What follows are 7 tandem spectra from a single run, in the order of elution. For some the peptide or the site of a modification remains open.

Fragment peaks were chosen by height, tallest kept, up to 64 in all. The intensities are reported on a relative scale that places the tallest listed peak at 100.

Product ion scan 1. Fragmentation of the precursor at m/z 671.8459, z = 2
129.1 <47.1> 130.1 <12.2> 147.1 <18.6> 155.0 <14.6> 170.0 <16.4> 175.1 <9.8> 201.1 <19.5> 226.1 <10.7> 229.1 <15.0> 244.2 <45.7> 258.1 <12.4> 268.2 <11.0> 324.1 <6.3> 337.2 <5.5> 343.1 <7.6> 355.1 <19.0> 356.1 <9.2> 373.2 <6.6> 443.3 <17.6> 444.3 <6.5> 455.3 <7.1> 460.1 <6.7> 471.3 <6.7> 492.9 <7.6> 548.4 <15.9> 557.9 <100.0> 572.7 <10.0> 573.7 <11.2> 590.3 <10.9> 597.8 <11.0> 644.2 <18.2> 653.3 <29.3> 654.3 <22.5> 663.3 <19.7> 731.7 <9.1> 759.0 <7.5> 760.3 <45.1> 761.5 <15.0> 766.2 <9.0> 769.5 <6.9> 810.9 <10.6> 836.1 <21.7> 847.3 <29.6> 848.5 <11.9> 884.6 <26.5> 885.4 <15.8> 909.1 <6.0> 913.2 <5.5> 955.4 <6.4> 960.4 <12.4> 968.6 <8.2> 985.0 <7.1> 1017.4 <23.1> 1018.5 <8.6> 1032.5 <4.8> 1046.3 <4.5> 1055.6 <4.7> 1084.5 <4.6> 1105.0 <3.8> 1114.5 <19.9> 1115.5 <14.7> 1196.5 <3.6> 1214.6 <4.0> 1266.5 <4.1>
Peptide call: VEPGLSPDNSTVK
How sure: near certain, 99%
Mods: none
Matched intensity: 45%
Identified fragments:
m/z 557.9: y11^2
m/z 129.1: y1-H2O
m/z 760.3: y7
m/z 847.3: y8
m/z 1017.4: y10
m/z 1114.5: y11
m/z 663.3: y6
m/z 201.1: a2
m/z 355.1: a4
m/z 147.1: y1
m/z 229.1: b2
m/z 761.5: y7 M+1
m/z 1115.5: y11 M+1
m/z 960.4: y9
m/z 848.5: y8 M+1
m/z 1018.5: y10 M+1
m/z 1196.5: b12

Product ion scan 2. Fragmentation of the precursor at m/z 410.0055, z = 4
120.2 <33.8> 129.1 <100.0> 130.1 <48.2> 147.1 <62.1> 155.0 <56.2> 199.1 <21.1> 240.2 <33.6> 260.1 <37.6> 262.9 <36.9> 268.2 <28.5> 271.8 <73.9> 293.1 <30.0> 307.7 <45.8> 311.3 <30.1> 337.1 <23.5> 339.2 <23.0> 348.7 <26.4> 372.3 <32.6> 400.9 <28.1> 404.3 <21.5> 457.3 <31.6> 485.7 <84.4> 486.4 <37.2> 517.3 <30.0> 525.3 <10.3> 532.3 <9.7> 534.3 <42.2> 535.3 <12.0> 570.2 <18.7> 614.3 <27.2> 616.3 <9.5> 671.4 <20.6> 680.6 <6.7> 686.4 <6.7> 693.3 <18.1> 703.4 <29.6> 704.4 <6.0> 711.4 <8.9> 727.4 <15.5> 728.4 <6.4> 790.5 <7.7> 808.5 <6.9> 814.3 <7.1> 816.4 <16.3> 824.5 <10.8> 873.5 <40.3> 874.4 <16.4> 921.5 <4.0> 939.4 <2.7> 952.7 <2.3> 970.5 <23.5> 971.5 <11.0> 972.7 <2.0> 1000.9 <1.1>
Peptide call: LKQSLPPGLSVKELK
How sure: near certain, 99%
Mods: none
Matched intensity: 42%
Species: Xenopus laevis
Identified fragments:
m/z 129.1: y1-H2O
m/z 485.7: y9^2
m/z 147.1: y1
m/z 534.3: y10^2
m/z 873.5: y8
m/z 260.1: y2
m/z 457.3: b4
m/z 517.3: y4
m/z 703.4: y6
m/z 970.5: y9
m/z 570.2: b5
m/z 874.4: y8 M+1
m/z 816.4: y7
m/z 971.5: y9 M+1
m/z 525.3: y10-H2O^2
m/z 616.3: y5
m/z 686.4: y6-NH3
m/z 704.4: y6 M+1
m/z 952.7: y9-H2O

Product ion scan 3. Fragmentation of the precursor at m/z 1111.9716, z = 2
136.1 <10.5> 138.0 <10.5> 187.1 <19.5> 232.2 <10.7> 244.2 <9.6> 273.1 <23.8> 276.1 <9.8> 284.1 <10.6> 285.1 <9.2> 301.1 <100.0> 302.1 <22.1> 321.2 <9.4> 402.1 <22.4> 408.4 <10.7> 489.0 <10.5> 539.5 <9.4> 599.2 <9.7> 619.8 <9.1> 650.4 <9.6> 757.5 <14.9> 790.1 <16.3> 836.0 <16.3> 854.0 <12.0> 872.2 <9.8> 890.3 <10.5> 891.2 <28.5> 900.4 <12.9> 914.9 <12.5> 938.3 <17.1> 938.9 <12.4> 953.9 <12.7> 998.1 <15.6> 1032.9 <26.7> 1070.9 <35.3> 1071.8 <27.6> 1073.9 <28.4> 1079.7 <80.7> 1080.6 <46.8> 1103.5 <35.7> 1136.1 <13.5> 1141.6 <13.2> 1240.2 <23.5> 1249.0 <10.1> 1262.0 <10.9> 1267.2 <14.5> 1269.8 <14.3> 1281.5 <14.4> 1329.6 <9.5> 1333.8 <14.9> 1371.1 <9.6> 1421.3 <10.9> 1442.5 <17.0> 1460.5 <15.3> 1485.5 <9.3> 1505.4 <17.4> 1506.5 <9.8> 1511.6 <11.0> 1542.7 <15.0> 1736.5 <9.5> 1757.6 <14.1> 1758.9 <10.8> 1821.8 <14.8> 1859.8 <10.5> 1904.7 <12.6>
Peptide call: YHTSQTGDEMASLTEYM(+15.99)SR
How sure: likely, 65%
Other candidates: YHTSQTGDEM(+15.99)ASLTEYMSR - long shot, 25%
The peaks do not settle the modification site.
Identified fragments for the first candidate:
m/z 301.1: b2
m/z 273.1: a2
m/z 402.1: b3
m/z 757.5: b7-H2O
m/z 1333.8: y11
m/z 1821.8: y16
m/z 1904.7: y17-H2O
m/z 489.0: b4
m/z 890.3: b8
m/z 599.2: b5-H2O
m/z 244.2: y2-H2O

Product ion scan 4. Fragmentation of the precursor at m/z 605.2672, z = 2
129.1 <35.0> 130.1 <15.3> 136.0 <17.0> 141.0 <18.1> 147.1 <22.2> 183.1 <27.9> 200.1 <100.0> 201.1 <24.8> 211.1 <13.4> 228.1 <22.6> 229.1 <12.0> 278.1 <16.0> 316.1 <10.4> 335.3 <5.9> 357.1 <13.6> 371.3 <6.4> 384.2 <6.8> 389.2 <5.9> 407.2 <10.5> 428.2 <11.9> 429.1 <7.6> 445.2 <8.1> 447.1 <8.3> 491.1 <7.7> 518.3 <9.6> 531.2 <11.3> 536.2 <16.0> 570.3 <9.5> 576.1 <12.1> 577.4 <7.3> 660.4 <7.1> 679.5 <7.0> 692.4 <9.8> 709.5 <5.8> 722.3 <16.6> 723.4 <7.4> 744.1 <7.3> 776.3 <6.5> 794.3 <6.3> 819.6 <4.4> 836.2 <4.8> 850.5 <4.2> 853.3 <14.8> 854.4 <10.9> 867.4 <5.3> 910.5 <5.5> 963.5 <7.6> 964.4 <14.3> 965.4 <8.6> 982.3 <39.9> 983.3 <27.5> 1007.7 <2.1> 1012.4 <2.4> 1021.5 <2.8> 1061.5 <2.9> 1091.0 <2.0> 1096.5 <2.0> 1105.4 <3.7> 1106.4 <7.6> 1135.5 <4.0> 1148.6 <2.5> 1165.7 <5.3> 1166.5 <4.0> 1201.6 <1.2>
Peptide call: NIEMWEEMK
How sure: near certain, 99%
Mods: none
Matched intensity: 53%
Identified fragments:
m/z 200.1: a2
m/z 982.3: y7
m/z 129.1: y1-H2O
m/z 983.3: y7 M+1
m/z 228.1: b2
m/z 147.1: y1
m/z 722.3: y5
m/z 278.1: y2
m/z 536.2: y4
m/z 853.3: y6
m/z 964.4: y7-H2O
m/z 357.1: b3
m/z 211.1: b2-NH3
m/z 407.2: y3
m/z 518.3: y4-H2O
m/z 965.4: y7-H2O M+1
m/z 723.4: y5 M+1
m/z 389.2: y3-H2O
m/z 836.2: y6-NH3

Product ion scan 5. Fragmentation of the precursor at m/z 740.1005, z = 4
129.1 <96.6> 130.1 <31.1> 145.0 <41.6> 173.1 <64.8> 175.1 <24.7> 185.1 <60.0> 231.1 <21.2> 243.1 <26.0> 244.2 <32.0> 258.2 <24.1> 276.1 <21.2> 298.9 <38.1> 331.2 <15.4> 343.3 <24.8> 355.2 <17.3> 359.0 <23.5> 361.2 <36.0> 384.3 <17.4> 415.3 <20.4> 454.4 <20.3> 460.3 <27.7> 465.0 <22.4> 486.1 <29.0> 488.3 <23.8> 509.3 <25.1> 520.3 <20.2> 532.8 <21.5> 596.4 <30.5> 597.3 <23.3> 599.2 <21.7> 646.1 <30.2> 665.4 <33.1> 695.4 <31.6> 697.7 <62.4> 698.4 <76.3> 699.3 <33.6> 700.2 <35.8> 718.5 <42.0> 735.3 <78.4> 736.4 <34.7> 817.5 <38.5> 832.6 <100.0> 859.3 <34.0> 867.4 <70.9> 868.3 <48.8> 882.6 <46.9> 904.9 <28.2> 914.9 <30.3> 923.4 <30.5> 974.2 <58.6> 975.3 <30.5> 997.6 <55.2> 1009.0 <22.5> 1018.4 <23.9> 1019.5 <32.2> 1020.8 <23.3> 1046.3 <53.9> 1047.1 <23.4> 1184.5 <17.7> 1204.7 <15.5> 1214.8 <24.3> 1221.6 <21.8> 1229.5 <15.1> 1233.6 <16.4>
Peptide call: TATEKPAPAPPSETTEEFVDDFHVGER
How sure: very likely, 90%
Mods: none
Matched intensity: 29%
Identified fragments:
m/z 867.4: b9
m/z 173.1: b2
m/z 697.7: y18^3
m/z 974.2: y8
m/z 997.6: y17^2
m/z 1046.3: y18^2
m/z 868.3: b9 M+1
m/z 145.0: a2
m/z 361.2: y3
m/z 859.3: y7
m/z 665.4: y17^3
m/z 975.3: y8 M+1
m/z 460.3: y4
m/z 175.1: y1

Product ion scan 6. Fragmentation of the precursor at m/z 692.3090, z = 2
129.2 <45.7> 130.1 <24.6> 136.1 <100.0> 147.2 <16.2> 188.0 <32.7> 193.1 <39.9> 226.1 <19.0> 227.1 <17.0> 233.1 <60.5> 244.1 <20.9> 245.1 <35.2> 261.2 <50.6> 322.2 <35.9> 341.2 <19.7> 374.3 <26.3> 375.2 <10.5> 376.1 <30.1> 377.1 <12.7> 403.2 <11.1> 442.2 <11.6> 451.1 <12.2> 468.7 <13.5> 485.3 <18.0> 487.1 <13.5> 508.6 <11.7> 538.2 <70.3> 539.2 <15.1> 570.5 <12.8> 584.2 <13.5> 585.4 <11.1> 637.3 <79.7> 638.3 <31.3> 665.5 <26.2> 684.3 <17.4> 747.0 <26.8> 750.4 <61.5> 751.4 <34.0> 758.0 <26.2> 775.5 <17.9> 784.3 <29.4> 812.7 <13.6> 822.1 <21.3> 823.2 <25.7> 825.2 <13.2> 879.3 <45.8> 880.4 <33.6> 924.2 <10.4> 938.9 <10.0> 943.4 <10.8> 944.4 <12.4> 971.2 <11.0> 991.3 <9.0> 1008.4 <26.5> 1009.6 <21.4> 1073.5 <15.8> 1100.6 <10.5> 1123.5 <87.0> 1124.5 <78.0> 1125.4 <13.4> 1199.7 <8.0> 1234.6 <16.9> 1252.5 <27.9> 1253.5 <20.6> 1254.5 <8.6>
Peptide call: MEDEELVSEFR
How sure: near certain, 99%
Mods: none
Matched intensity: 48%
Species: Xenopus laevis
Identified fragments:
m/z 1123.5: y9
m/z 637.3: y5
m/z 1124.5: y9 M+1
m/z 538.2: y4
m/z 750.4: y6
m/z 233.1: a2
m/z 261.2: b2
m/z 879.3: y7
m/z 322.2: y2
m/z 751.4: y6 M+1
m/z 638.3: y5 M+1
m/z 376.1: b3
m/z 1252.5: y10
m/z 1008.4: y8
m/z 1009.6: y8 M+1
m/z 1253.5: y10 M+1
m/z 1234.6: y10-H2O
m/z 539.2: y4 M+1
m/z 487.1: b4-H2O
m/z 451.1: y3

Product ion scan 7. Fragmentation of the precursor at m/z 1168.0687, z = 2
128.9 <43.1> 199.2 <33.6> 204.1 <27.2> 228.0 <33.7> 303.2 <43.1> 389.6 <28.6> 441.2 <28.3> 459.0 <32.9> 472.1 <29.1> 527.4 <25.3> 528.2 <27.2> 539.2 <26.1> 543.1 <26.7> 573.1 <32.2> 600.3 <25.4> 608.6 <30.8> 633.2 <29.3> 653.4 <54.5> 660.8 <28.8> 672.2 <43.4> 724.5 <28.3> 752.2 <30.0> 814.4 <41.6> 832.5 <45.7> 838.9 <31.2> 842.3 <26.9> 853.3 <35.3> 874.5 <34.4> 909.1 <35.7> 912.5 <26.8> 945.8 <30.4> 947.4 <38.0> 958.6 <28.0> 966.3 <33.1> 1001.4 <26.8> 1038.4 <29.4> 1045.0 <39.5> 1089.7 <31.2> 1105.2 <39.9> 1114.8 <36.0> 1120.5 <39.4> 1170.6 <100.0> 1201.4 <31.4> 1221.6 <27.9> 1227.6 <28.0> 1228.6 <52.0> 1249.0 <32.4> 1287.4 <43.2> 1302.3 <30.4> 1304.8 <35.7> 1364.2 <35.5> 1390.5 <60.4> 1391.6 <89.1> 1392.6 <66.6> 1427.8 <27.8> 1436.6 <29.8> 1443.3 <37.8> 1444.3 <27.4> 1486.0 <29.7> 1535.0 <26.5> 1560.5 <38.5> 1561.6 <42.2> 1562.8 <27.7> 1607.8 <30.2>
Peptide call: IIMTSSAAGIYGNFGQANYSAAK
How sure: near certain, 99%
Mods: none
Matched intensity: 29%
Identified fragments:
m/z 1170.6: y11
m/z 1390.5: y13
m/z 653.4: y6
m/z 832.5: b9
m/z 1561.6: y15 M+1
m/z 814.4: b9-H2O
m/z 1560.5: y15
m/z 199.2: a2
m/z 459.0: b4
m/z 752.2: y14^2
m/z 1038.4: y10-H2O
m/z 633.2: b6
m/z 441.2: b4-H2O
m/z 724.5: y7
m/z 1227.6: y12
m/z 528.2: b5-H2O
m/z 539.2: y5

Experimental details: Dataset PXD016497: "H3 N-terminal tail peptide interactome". The biological source of the sample is Xenopus laevis. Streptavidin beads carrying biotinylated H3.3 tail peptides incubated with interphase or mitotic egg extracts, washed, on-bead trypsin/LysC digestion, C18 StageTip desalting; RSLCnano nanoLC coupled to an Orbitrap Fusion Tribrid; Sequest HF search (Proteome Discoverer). Recorded for this sample: material: egg extract; extract: biotinylated H3.3 N-terminal tail peptide pull-down, streptavidin beads. Protease for the digest: trypsin. These are HCD spectra. Fragment masses are of low resolution, good to about 0.5 m/z.